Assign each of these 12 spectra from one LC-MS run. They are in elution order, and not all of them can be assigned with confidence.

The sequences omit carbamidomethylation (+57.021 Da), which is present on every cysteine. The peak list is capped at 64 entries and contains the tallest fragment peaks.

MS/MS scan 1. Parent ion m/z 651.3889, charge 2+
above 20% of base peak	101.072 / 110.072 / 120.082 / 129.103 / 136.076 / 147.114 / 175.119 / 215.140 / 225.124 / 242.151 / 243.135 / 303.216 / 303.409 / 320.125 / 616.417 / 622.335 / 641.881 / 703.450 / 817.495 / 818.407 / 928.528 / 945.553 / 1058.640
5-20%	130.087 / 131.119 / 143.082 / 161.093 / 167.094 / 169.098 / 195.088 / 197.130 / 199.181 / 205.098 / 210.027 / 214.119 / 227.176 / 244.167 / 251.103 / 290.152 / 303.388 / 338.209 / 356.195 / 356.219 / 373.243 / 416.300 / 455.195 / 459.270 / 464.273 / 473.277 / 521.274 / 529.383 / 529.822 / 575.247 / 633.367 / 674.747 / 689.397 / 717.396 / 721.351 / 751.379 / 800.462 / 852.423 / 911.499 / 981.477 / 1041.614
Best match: ELLQNSSLIRK with an M+1 precursor
Estimated confidence: very strong, 99%
What each peak is:
101.072 Imm-Q
129.103 y1-H2O
130.087 y1-NH3
147.114 y1
199.181 LL-CO internal
215.140 a2
225.124 b2-H2O
227.176 LL internal
242.151 LQ internal
243.135 b2
303.216 y2
338.209 b3-H2O
356.195 LQN internal
356.219 b3
416.300 y3
464.273 y8-H2O++
473.277 y8++
529.383 y4
529.822 y9++
616.417 y5
641.881 parent-H2O++
703.450 y6
800.462 y7-NH3
817.495 y7
928.528 y8-NH3
945.553 y8
1041.614 y9-NH3
1058.640 y9

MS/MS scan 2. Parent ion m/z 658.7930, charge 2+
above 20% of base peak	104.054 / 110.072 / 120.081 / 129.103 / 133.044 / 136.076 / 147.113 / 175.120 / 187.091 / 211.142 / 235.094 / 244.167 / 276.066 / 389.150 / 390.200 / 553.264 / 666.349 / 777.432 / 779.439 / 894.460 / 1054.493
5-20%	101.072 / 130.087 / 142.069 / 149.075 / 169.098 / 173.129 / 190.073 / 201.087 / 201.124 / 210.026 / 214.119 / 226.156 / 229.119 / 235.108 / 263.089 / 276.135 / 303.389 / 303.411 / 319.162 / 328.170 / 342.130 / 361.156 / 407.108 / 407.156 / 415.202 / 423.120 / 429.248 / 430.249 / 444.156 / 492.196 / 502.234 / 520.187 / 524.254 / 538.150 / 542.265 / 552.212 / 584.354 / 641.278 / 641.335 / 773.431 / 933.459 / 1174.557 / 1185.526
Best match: MMCDIIYAGDK
Estimated confidence: very strong, 99%
What each peak is:
104.054 Imm-M
129.103 y1-H2O
130.087 y1-NH3
133.044 Imm-C(cam)
136.076 Imm-Y
147.113 y1
235.094 a2
263.089 b2
319.162 y3
389.150 CDI internal
390.200 y4
407.108 MCD internal
407.156 YAGD internal
423.120 b3
502.234 CDII internal
538.150 b4
553.264 y5
666.349 y6
779.439 y7
894.460 y8
1054.493 y9
1185.526 y10

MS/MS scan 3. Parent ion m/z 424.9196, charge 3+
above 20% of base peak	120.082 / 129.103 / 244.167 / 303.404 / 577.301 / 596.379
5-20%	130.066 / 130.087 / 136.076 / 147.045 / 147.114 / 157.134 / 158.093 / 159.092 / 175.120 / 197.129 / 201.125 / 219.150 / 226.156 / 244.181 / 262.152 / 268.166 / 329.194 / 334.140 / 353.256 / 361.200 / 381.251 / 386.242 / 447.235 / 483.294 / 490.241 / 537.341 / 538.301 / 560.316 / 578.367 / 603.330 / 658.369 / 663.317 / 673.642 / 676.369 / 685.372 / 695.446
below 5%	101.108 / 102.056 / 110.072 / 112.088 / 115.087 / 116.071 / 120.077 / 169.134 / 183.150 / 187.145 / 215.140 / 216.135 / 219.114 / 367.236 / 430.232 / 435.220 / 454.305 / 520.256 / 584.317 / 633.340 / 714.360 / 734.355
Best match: SKLGPLVFADPK with an M+1 precursor
Estimated confidence: very strong, 99%
What each peak is:
101.108 Imm-K
120.082 Imm-F
129.103 y1-H2O
130.087 y1-NH3
147.114 y1
216.135 b2
219.114 FA internal
226.156 y2-H2O
244.167 y2
268.166 LGP internal
334.140 FAD internal
367.236 GPLV internal
381.251 LGPL internal
386.242 b4
430.232 y4
483.294 b5
577.301 y5
578.367 b6-H2O
596.379 b6
676.369 y6
695.446 b7

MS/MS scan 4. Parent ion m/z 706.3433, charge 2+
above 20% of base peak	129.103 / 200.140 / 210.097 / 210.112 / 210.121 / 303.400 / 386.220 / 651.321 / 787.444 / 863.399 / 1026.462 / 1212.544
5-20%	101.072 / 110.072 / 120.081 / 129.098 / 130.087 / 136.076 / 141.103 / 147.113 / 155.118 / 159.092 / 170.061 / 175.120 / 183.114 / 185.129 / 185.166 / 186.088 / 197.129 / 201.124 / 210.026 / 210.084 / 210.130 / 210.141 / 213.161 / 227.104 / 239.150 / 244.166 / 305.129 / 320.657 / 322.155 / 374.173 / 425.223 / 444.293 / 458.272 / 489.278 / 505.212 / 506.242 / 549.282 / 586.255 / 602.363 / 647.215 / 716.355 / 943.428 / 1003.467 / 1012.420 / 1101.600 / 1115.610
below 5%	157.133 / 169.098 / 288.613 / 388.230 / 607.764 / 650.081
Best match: AKWYPDPEFMK
Estimated confidence: very strong, 99%
What each peak is:
120.081 Imm-F
129.103 y1-H2O
130.087 y1-NH3
136.076 Imm-Y
147.113 y1
159.092 Imm-W
183.114 b2-NH3
200.140 b2
374.173 PEF internal
386.220 b3
425.223 y3
505.212 PEFM internal
549.282 b4
586.255 PDPEF internal
651.321 y5
863.399 y7
1026.462 y8
1212.544 y9

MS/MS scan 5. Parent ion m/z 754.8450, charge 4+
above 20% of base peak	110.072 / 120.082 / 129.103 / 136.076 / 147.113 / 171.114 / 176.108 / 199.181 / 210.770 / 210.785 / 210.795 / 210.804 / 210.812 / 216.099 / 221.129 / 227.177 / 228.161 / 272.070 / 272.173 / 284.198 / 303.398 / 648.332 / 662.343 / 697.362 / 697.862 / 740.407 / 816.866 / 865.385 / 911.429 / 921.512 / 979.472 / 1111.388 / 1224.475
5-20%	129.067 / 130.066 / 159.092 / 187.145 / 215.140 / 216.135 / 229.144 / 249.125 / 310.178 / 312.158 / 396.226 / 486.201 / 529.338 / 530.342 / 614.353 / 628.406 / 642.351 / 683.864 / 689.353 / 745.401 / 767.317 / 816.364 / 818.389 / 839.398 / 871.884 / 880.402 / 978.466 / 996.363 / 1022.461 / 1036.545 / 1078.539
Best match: FTIGHAWCSDYGNPSEKEHFDNLYK with an M+1 precursor
Estimated confidence: weak, 50%
What each peak is:
110.072 Imm-H
120.082 Imm-F
129.103 y1-H2O
136.076 Imm-Y
147.113 y1
159.092 Imm-W
221.129 a2
249.125 b2
310.178 y2
839.398 y14++

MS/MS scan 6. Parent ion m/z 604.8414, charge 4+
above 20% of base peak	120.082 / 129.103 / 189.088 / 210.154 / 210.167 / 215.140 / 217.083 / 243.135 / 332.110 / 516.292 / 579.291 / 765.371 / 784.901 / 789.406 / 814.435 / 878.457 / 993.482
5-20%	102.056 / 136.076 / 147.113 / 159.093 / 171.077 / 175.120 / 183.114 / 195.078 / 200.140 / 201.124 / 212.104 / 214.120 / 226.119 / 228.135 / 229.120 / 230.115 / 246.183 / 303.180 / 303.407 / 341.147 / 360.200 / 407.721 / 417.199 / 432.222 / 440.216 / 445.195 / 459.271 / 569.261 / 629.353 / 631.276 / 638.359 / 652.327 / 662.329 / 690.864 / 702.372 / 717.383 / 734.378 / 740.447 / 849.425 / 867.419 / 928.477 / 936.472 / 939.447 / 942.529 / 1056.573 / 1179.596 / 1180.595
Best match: KNKVTQLTGFGTIVNPNEVEVK with an M+1 precursor
Estimated confidence: strong, 90%
What each peak is:
102.056 Imm-E
120.082 Imm-F
129.103 y1-H2O
147.113 y1
226.119 b2-NH3
246.183 y2
407.721 y7++
629.353 b12-H2O++
638.359 b12++
717.383 y6
814.435 y7
928.477 y8

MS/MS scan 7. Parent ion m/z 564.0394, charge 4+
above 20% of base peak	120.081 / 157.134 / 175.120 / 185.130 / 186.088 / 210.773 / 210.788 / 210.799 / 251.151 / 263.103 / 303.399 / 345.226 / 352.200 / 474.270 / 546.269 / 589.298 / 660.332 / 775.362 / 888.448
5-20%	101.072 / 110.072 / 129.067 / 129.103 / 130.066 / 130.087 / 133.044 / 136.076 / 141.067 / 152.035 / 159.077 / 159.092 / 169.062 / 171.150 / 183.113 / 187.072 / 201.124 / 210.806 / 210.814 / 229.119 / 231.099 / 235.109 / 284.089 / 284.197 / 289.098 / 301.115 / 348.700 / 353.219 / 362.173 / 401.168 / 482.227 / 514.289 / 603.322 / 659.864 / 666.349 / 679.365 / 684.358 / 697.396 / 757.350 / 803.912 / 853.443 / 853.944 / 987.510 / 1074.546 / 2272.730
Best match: GQDFVVCQLCLVHPPRGNR with an M+1 precursor
Estimated confidence: strong, 90%
What each peak is:
101.072 Imm-Q
110.072 Imm-H
120.081 Imm-F
133.044 Imm-C(cam)
169.062 b2-NH3
175.120 y1
186.088 b2
284.089 b3-NH3
301.115 b3
348.700 y6++
603.322 y10++
659.864 y11++
679.365 y6-NH3
803.912 y13++
853.443 y14++
853.944 y14++ M+1

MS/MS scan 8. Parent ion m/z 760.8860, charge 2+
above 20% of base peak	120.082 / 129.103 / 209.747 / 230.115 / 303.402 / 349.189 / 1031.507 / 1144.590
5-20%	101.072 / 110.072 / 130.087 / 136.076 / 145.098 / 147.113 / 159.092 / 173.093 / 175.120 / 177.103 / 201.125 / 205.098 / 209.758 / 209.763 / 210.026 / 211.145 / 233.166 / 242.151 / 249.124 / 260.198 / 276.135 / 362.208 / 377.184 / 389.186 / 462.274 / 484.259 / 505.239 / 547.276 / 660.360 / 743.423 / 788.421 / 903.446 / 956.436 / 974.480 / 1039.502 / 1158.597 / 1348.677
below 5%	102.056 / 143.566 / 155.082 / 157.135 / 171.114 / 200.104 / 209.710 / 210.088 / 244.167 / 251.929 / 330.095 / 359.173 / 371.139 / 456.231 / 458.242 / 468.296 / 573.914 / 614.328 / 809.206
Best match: TAGFIGADQLGDS[Formyl]LK
Estimated confidence: strong, 85%
What each peak is:
101.072 Imm-Q
120.082 Imm-F
129.103 y1-H2O
130.087 y1-NH3
145.098 a2
147.113 y1
155.082 b2-H2O
171.114 IG internal
173.093 b2
177.103 GF-CO internal
205.098 GF internal
230.115 b3
242.151 QL internal
260.198 y2
276.135 AGF internal
349.189 a4
359.173 b4-H2O
377.184 b4
547.276 y5
660.360 y6
788.421 y7
903.446 y8
1144.590 y11
1348.677 y13

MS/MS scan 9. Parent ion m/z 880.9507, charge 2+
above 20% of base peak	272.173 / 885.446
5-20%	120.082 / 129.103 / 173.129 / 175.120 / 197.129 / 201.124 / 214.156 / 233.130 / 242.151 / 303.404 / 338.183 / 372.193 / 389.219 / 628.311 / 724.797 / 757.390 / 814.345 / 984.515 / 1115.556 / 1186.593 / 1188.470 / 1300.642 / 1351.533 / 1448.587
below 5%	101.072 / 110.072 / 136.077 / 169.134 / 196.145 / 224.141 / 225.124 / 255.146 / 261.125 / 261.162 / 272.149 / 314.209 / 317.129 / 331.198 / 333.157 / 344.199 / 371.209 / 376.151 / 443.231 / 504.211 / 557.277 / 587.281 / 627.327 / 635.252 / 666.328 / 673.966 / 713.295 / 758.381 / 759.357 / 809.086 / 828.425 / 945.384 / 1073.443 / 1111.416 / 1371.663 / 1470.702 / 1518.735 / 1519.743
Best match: QLFANAMVGAGLAEDPR with an M+1 precursor
Estimated confidence: very strong, 99%
What each peak is:
101.072 a1
120.082 Imm-F
175.120 y1
214.156 a2
224.141 b2-H2O
225.124 b2-NH3
242.151 b2
255.146 y2-NH3
261.162 LF internal
272.173 y2
317.129 NAM internal
333.157 FAN internal
371.209 b3-H2O
372.193 b3-NH3
389.219 b3
443.231 y9++
557.277 b5-NH3
587.281 y5
627.327 b6-H2O
628.311 b6-NH3
757.390 y7
759.357 b7-NH3
828.425 y8
885.446 y9
984.515 y10
1115.556 y11
1186.593 y12
1300.642 y13
1371.663 y14
1470.702 b15-H2O
1518.735 y15
1519.743 y15 M+1

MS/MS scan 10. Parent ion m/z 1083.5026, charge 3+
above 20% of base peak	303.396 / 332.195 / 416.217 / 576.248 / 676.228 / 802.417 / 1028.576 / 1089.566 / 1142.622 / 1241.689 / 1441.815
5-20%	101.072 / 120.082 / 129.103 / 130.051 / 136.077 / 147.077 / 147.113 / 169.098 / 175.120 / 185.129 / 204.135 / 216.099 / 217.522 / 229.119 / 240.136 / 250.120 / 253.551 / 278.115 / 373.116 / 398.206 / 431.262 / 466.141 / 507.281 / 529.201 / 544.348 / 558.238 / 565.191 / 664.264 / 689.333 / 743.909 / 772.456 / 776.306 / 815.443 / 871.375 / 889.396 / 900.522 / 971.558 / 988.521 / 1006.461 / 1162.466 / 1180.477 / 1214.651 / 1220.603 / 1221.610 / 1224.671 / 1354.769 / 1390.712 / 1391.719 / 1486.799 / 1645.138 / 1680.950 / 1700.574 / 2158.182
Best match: NYDGDVQSDSVAQ[Deamidated]GYGSLGLMTSVLLCPDGK with an M+1 precursor
Estimated confidence: moderate, 65%
Also possible: NYDGDVQSDSVAQGYGSLGLMTSVLLCPDGK with an M+2 precursor (very weak, 25%)
What each peak is (top candidate):
101.072 Imm-Q
129.103 y1-H2O
136.077 Imm-Y
147.113 y1
204.135 y2
250.120 a2
278.115 b2
398.206 y4-H2O
416.217 y4
558.238 y5-H2O
565.191 b5
576.248 y5
664.264 b6
689.333 y6
802.417 y7
988.521 y9
1089.566 y10
1162.466 b11-H2O
1180.477 b11
1220.603 y11
1221.610 y11 M+1
1390.712 y13
1391.719 y13 M+1

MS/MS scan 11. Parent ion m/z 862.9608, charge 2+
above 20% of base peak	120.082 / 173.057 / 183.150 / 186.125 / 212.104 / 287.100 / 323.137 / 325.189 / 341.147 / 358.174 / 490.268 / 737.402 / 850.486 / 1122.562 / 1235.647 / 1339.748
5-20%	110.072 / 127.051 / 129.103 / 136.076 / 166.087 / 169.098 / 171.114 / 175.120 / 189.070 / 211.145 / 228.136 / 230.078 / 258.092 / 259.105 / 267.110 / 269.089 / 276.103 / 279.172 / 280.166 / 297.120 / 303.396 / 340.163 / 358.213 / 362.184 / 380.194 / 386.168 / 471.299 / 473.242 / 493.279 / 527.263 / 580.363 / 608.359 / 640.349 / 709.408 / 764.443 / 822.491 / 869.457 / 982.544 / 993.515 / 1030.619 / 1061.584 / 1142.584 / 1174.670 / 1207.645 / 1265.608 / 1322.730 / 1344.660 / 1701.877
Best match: GDNVPIFLHEIPNLF
Estimated confidence: very strong, 99%
What each peak is:
110.072 Imm-H
120.082 Imm-F
166.087 y1
173.057 b2
259.105 a3
269.089 b3-H2O
279.172 y2
287.100 b3
325.189 IPN internal
358.174 a4
358.213 PIF internal
362.184 LHE-H2O internal
380.194 LHE internal
386.168 b4
471.299 PIFL internal
473.242 y4-NH3
490.268 y4
493.279 LHEI internal
527.263 FLHE internal
608.359 PIFLH internal
737.402 PIFLHE internal
869.457 y7
982.544 y8
993.515 b9
1122.562 b10
1207.645 a11
1235.647 b11
1322.730 y11-NH3
1339.748 y11

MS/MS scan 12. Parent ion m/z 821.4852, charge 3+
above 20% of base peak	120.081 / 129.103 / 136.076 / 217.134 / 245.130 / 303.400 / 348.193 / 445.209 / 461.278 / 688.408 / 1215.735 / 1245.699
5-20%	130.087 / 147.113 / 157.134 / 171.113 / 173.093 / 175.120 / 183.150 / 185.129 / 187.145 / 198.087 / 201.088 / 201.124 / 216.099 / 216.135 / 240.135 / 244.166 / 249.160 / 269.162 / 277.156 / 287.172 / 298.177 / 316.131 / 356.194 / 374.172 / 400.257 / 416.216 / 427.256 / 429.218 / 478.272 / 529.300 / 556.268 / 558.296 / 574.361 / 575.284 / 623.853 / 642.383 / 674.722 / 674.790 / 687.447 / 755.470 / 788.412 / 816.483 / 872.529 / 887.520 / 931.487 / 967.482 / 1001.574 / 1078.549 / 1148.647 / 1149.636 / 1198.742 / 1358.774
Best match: ALYILLEASKIPFEAIPISMLK with an M+2 precursor
Estimated confidence: very strong, 99%
What each peak is:
120.081 Imm-F
129.103 y1-H2O
130.087 y1-NH3
136.076 Imm-Y
147.113 y1
157.134 a2
173.093 EA-CO internal
185.129 b2
201.088 EA internal
201.124 IS internal
216.135 SK internal
217.134 PF-CO internal
245.130 PF internal
249.160 LY-CO internal
277.156 LY internal
287.172 y5-H2O++
298.177 PIS internal
348.193 b3
374.172 PFE internal
400.257 ASKI internal
416.216 EASK internal
427.256 LLEA internal
429.218 PISM internal
445.209 PFEA internal
461.278 b4
478.272 y4
558.296 PFEAI internal
574.361 b5
687.447 b6
688.408 y6
816.483 b7
872.529 y8
887.520 b8
1001.574 y9
1148.647 y10
1215.735 b11
1245.699 y11
1358.774 y12

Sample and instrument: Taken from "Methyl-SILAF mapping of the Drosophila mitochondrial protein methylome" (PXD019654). Organism of origin: Drosophila melanogaster. Enzymatic digestion was performed using trypsin. Fragmentation type: HCD.